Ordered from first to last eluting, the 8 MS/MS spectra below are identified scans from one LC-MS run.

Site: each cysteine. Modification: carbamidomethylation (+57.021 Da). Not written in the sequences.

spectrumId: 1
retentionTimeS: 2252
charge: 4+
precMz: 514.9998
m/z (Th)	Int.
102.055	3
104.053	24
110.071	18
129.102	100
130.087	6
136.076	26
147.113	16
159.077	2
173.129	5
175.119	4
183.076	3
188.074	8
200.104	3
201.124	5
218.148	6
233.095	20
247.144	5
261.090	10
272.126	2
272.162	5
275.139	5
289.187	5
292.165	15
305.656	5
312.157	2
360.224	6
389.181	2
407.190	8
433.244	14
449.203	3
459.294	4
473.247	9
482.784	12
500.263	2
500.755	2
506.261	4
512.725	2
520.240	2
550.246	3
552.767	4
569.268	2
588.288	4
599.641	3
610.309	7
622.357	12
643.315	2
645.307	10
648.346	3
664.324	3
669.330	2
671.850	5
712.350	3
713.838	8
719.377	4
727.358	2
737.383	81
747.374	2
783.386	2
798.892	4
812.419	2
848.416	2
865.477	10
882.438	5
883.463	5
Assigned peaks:
ion	m/z
y1 +R	175.119
y5	473.247
y6 +H	610.309
y6^2+	305.656
y7 +H	747.374
y8 +T	848.416
y11^2+ +ANA	552.767
y12^2+ +A	588.288
y13^2+ +N	645.307
y14^2+ +H	713.838
y16^2+ +AV	798.892
y18^3+ +TV	599.641
b2 +ME	261.090
y4-NH3^2+	200.104
a2	233.095
internal-TVA	272.162
immonium E	102.055
immonium M	104.053
immonium H	110.071
Shortlist:
* METVAVHNAANATHHGGPSR, 0.99
Precursor mass error: +2.1 ppm; Share of listed intensity explained: 26%; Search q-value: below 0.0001; Observed mass: 2055.970 Da; Residues whose order the peaks leave open: M1-E2, T3-V4, A5-V6, A10-A12, G16-S19
Further peaks fit a co-eluting peptide: YKDYVAAAK, charge 2, m/z 514.77; its peaks: y1 147.113, y2 218.148, y3 289.187, b2 292.165, y4 360.224, b3 407.190, y5 459.294, y6 622.357, b5 669.330, y7 737.383, y8 865.477, b8 882.438

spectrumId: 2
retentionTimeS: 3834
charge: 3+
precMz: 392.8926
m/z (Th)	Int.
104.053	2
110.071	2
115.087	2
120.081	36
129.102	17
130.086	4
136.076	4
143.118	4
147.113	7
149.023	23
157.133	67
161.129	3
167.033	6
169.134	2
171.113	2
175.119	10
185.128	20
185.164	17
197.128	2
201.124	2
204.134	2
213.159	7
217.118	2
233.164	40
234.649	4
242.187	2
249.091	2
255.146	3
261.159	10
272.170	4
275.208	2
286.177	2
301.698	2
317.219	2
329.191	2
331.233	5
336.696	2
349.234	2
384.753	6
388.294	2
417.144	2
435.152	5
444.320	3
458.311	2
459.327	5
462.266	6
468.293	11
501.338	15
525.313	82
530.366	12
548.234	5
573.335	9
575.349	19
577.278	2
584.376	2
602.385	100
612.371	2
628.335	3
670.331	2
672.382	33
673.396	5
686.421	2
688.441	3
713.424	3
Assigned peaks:
ion	m/z
y1 +K	147.113
y2 +K	275.208
y3 +L	388.294
y4 +A	459.327
y5 +A	530.366
b2 +TM(+15.99)	249.091
b4 +AD	435.152
b5 +L	548.234
y1-H2O	129.102
y1-NH3	130.086
b4-H2O	417.144
immonium M	104.053
Shortlist:
* TM(+15.99)ADLVAALKK, 0.90
Precursor mass error: -2.1 ppm; Share of listed intensity explained: 10%; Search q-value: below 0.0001; Observed mass: 1175.656 Da; Residues whose order the peaks leave open: T1-M2, A3-D4

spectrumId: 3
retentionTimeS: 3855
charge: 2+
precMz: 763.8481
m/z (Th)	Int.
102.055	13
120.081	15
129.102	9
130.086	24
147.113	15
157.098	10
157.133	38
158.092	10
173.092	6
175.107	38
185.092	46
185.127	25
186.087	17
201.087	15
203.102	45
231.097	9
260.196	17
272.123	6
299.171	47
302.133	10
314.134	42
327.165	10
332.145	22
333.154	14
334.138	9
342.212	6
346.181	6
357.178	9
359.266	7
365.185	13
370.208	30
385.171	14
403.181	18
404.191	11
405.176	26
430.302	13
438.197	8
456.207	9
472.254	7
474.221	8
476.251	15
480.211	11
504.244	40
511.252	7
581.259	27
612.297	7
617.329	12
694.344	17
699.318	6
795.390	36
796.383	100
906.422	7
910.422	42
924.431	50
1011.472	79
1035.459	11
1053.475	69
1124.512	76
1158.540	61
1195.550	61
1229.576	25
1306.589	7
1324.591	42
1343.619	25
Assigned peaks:
ion	m/z
y1 +K	147.113
y3 +SM	365.185
y4 +D	480.211
y5 +T	581.259
y6 +L	694.344
y7 +T	795.390
y8 +E	924.431
y9 +E	1053.475
y10 +A	1124.512
y11 +A	1195.550
y12 +E	1324.591
b2 +TT	203.102
b3 +E	332.145
b4 +A	403.181
b5 +A	474.221
y1-H2O	129.102
y1-NH3	130.086
y8-H2O	906.422
y9-H2O	1035.459
y12-H2O	1306.589
b2-H2O	185.092
b3-H2O	314.134
b4-H2O	385.171
b5-H2O	456.207
a2	175.107
internal-EA-CO	173.092
internal-EA	201.087
internal-TE	231.097
internal-EAA	272.123
internal-TEA	302.133
immonium E	102.055
Shortlist:
* TTEAAEETLTDSMK, 0.99
Precursor mass error: -0.1 ppm; Share of listed intensity explained: 51%; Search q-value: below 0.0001; Observed mass: 1525.682 Da; Residues whose order the peaks leave open: S12-M13
Further peaks fit a co-eluting peptide: AINAFTNPSTNSYK, charge 2, m/z 764.38; its peaks: b2 185.127, b3 299.171, b4 370.208, y4 511.252, y5 612.297, y7 796.383, y8 910.422, y9 1011.472, y10 1158.540, y11 1229.576, y12 1343.619

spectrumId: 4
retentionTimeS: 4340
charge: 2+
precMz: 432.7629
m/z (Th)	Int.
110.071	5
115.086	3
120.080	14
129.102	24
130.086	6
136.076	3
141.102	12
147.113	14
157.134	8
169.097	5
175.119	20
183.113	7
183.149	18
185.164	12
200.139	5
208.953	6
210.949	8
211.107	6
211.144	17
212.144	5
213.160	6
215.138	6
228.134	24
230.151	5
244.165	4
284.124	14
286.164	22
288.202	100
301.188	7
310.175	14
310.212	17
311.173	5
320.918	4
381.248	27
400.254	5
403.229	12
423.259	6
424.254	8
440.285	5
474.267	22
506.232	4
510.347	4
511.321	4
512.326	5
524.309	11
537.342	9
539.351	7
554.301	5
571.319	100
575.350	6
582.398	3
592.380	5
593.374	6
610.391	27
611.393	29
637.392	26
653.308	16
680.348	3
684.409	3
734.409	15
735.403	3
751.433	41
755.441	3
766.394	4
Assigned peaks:
ion	m/z
y1 +K	147.113
y2 +Y	310.175
y3 +L	423.259
y4 +T	524.309
y5 +L	637.392
y6 +N	751.433
b2 +IN	228.134
y1-H2O	129.102
y1-NH3	130.086
y6-NH3	734.409
b2-NH3	211.107
b5-H2O	537.342
a2	200.139
immonium Y	136.076
Shortlist:
* INLTLYK, 0.99
Precursor mass error: -0.5 ppm; Share of listed intensity explained: 24%; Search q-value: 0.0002; Observed mass: 863.511 Da; Residues whose order the peaks leave open: none
Further peaks fit a co-eluting peptide: TKPIVAIPADIR, charge 3, m/z 431.93; its peaks: y1 175.119, b2 230.151, y2 288.202, y3 403.229, b4 440.285, y4 474.267, b5 539.351, y5 571.319, b6 610.391, y7 755.441

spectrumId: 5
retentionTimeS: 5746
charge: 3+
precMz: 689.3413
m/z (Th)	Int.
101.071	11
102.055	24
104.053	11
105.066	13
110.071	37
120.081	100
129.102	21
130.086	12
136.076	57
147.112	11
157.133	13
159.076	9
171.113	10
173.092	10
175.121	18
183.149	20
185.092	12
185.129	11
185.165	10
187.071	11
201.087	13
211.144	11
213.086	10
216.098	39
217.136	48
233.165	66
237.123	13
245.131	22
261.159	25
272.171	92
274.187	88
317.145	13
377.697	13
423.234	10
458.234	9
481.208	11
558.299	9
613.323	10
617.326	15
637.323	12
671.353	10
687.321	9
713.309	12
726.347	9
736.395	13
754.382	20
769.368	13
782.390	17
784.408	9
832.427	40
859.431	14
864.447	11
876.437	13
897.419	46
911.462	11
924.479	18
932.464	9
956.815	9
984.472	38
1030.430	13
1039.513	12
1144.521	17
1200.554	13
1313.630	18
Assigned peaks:
ion	m/z
y1 +R	175.121
y2 +P	272.171
y4 +AD	458.234
y6 +NV	671.353
y9 +PDT	984.472
b2 +AD	187.071
b8	769.368
y7-H2O	754.382
y7-H2O^2+	377.697
b9-H2O	864.447
a2	159.076
immonium E	102.055
Shortlist:
* ADEPATALLAEPDTNVADPR, 0.90
Precursor mass error: +2.8 ppm; Share of listed intensity explained: 20%; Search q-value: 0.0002; Observed mass: 2065.002 Da; Residues whose order the peaks leave open: A1-D2, E3-L8, L9-E11, P12-T14, N15-V16, A17-D18

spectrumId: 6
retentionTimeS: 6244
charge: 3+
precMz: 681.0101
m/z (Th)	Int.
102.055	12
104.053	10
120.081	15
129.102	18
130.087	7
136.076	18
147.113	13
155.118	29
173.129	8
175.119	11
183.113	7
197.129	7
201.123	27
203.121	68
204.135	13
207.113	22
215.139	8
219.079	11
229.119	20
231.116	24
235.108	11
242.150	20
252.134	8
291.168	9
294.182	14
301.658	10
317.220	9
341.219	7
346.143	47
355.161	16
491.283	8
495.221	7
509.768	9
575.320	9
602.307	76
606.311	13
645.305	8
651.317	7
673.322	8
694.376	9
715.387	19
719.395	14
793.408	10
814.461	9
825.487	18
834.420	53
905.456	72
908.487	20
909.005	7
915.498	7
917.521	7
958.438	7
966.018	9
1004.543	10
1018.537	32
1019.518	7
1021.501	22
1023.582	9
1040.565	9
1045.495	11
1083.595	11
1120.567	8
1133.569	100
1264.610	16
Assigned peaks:
ion	m/z
y1 +R	175.119
y5	602.307
y5^2+	301.658
y6 +L	715.387
y7 +V	814.461
y8 +T	915.498
y10 +PA	1083.595
b9	958.438
immonium E	102.055
immonium M	104.053
Shortlist:
* ANGELLACEPATVLPMAQR, 0.90
Precursor mass error: -2.3 ppm; Share of listed intensity explained: 15%; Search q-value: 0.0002; Observed mass: 2040.008 Da; Residues whose order the peaks leave open: A1-E9, P10-A11, P15-Q18

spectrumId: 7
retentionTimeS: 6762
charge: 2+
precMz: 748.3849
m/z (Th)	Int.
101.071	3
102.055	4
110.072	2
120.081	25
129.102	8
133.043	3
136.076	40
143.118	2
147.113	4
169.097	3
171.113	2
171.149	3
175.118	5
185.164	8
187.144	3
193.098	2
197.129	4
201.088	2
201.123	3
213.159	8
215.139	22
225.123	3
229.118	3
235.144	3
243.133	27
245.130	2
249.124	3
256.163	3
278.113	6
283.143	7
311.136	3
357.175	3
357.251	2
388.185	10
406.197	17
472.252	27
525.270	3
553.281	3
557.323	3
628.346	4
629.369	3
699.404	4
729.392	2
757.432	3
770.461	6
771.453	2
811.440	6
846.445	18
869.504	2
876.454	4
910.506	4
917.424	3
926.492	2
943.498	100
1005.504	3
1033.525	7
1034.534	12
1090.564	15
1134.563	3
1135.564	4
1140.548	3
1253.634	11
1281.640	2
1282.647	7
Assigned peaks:
ion	m/z
y1 +R	175.118
y7	846.445
y8 +P	943.498
y8^2+	472.252
y9 +F	1090.564
y10 +Y	1253.634
b2 +EI	243.133
b3 +Y	406.197
b2-H2O	225.123
b3-H2O	388.185
a1	102.055
a2	215.139
internal-AV-CO	143.118
internal-AV	171.113
internal-FP	245.130
internal-YF-CO	283.143
internal-YF	311.136
immonium Q	101.071
immonium F	120.081
immonium Y	136.076
Shortlist:
* EIYFPPFEQAVR, 0.90
Precursor mass error: +3.0 ppm; Share of listed intensity explained: 67%; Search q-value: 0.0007; Observed mass: 1494.755 Da; Residues whose order the peaks leave open: E1-I2, P6-V11

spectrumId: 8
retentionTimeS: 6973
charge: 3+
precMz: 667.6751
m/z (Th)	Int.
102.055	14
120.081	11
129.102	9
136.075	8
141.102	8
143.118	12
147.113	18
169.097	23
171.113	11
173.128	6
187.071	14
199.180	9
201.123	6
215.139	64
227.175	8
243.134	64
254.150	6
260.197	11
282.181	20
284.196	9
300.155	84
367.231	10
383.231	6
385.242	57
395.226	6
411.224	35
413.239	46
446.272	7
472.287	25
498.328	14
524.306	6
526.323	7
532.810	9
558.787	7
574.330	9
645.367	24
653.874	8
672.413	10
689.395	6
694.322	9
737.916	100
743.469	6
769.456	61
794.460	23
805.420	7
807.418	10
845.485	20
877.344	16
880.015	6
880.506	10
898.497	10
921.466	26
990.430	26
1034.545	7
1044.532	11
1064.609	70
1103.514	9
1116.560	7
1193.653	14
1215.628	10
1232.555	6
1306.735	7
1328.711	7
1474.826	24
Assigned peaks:
ion	m/z
y4	472.287
y7 +PTV	769.456
y8 +E	898.497
b7	877.344
b8 +L	990.430
b9 +L	1103.514
b10 +E	1232.555
immonium E	102.055
immonium F	120.081
Shortlist:
* SNHEFFDLLEPTVPLSR, 0.90
Precursor mass error: +1.6 ppm; Share of listed intensity explained: 15%; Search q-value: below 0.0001; Observed mass: 2000.003 Da; Residues whose order the peaks leave open: S1-D7, P11-V13, P14-R17
Further peaks fit a co-eluting peptide: LEGIIPALEPSHAIAEVIK, charge 3, m/z 667.39; its peaks: y1 147.113, b2 243.134, y2 260.197, b3 300.155, b4 413.239, b5 526.323, y7 743.469, y10 1064.609, y11 1193.653, y12 1306.735, b13 1328.711, y14 1474.826

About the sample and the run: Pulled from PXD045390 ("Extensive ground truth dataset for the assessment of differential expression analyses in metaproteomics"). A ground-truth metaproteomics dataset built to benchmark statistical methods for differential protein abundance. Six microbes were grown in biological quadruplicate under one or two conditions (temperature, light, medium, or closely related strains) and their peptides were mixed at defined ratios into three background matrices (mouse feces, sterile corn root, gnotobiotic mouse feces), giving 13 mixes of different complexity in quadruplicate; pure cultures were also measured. Digestion of the proteins employed trypsin. Acquisition details: instrument Orbitrap Exploris 480, fragmentation HCD.